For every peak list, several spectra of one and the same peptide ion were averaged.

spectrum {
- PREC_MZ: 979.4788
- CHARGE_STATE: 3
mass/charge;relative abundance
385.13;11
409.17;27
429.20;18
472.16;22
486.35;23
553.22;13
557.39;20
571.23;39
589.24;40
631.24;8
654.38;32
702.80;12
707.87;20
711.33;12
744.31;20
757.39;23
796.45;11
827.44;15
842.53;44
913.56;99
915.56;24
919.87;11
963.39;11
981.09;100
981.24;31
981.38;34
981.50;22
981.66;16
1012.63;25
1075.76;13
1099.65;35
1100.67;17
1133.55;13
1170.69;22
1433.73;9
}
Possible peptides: {"SADESVASEANSSSVESEASVADAVALLLK": 0.90}
Modifications: none
Formula: C121H202N32O52
Monoisotopic mass: 2935.4146 Da
Backbone bonds with an ion: 8 of 29
Order not shown by the fragments: S1-V6, A7-E18, D23-V25, L27-K30
Fragment ions: 486.35 y4, 557.39 y5, 842.53 y8, 913.56 y9, 1012.63 y10, 1099.65 y11, 1170.69 y12, 589.24 b6, 385.13 b4-H2O, 472.16 b5-H2O, 571.23 b6-H2O, 1100.67 y11 13C

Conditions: The sample analysed here came from Zea mays. Fragmentation type: CID.